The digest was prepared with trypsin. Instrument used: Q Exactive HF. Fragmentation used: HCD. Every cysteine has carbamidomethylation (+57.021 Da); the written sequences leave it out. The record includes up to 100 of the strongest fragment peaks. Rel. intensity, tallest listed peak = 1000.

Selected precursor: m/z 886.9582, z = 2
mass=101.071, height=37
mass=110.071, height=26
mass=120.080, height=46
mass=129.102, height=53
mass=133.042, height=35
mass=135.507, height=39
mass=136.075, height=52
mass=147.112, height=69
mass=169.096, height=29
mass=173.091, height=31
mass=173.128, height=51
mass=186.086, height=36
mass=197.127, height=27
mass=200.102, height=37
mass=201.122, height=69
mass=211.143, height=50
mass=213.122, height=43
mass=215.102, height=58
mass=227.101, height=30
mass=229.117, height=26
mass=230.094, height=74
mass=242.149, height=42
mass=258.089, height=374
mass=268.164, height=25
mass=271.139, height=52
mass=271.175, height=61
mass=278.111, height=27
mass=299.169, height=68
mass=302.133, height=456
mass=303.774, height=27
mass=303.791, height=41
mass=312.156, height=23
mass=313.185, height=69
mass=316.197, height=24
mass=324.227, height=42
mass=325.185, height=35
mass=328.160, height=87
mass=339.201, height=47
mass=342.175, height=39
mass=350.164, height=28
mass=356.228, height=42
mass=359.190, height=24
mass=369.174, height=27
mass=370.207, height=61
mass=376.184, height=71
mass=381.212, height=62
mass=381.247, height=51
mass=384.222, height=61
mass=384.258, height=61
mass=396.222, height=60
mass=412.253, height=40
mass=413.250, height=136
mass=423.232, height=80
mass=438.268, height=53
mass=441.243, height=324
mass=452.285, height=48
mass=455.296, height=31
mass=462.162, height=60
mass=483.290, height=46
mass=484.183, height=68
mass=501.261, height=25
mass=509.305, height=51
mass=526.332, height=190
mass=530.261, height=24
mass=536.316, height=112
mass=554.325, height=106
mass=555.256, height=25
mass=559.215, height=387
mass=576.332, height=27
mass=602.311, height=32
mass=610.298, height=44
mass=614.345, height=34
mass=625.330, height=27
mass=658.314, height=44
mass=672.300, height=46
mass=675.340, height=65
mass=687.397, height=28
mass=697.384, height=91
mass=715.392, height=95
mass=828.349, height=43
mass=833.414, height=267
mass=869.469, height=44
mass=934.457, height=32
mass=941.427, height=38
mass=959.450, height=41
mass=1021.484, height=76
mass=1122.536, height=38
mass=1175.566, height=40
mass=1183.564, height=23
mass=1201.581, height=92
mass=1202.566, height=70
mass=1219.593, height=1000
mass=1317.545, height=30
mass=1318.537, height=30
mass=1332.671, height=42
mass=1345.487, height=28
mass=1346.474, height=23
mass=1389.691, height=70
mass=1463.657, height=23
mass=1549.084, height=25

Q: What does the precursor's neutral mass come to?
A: First m/z − 1.00728, then × 2: 1771.902 Da.

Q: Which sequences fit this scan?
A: AALGAGIPTSTPCTTINK
Reliability: 99%

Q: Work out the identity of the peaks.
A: {"147.112": "y1+ +K", "576.332": "y5+", "833.414": "y7+ +PC", "934.457": "y8+ +T", "1021.484": "y9+ +S", "1122.536": "y10+ +T", "1219.593": "y11+ +P", "610.298": "y11++", "1332.671": "y12+ +I", "1389.691": "y13+ +G", "313.185": "b4+", "384.222": "b5+ +A", "441.243": "b6+ +G", "554.325": "b7+ +I", "129.102": "y1-H2O+", "356.228": "y3-H2O+", "1201.581": "y11-H2O+", "1202.566": "y11-NH3+", "423.232": "b6-H2O+", "536.316": "b7-H2O+", "413.250": "a6+", "526.332": "a7+", "186.086": "internal GAG", "242.149": "internal ALG", "268.164": "internal GIP", "299.169": "internal LGAG", "339.201": "internal AGIP", "133.042": "imm(C(cam))"}

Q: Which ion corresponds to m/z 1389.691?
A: The m/z 1389.691 peak is y13+, meaning the last 13 residues (GIPTSTPCTTINK), charge 1+.

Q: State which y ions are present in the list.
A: y1, y5, y7, y8, y9, y10, y11, y12 and y13.

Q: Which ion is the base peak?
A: Ion y11+ is the peak at m/z 1219.593: the last 11 residues (PTSTPCTTINK), charge 1+.